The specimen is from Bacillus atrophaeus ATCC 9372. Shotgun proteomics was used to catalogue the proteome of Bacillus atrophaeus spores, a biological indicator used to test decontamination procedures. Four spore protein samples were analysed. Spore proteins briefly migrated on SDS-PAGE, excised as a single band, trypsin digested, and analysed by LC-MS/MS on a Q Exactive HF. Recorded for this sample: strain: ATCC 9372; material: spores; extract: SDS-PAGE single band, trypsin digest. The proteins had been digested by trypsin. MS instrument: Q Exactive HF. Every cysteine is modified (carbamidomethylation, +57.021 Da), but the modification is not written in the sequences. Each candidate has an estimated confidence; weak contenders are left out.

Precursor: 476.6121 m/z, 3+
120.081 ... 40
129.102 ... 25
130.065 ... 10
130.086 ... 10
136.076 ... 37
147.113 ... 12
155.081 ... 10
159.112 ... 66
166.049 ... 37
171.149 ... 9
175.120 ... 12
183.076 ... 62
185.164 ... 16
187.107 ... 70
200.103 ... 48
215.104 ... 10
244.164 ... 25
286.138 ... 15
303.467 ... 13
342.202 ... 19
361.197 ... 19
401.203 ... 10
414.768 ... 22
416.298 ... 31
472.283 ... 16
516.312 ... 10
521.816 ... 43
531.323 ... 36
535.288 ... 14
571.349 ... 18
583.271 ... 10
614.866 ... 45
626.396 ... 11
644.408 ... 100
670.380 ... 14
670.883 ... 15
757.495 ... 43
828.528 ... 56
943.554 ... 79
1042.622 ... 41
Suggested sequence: AQSVVDALLDRLK, probability 99%
Modified residues: none
Elemental formula: C62H110N18O20
Error: +0.1 ppm
Explained intensity: 79%
Backbone bonds with an ion: 10 of 12
Taxon: Bacillus atrophaeus
Observed mass: 1426.814 Da
Order not shown by the fragments: A1-Q2, R11-L12
Fragment ions: 129.102 y1-H2O | 130.086 y1-NH3 | 147.113 y1 | 159.112 internal SV-CO | 183.076 b2-NH3 | 187.107 internal SV | 200.103 b2 | 215.104 internal VD | 286.138 internal VDA | 342.202 internal LLD | 401.203 internal SVVD | 414.768 y7++ | 416.298 y3 | 472.283 y8++ | 521.816 y9++ | 531.323 y4 | 571.349 y10++ | 583.271 b6-NH3 | 614.866 y11++ | 626.396 y5-H2O | 644.408 y5 | 670.380 y12-NH3++ | 670.883 y12-NH3++ isotope | 757.495 y6 | 828.528 y7 | 943.554 y8 | 1042.622 y9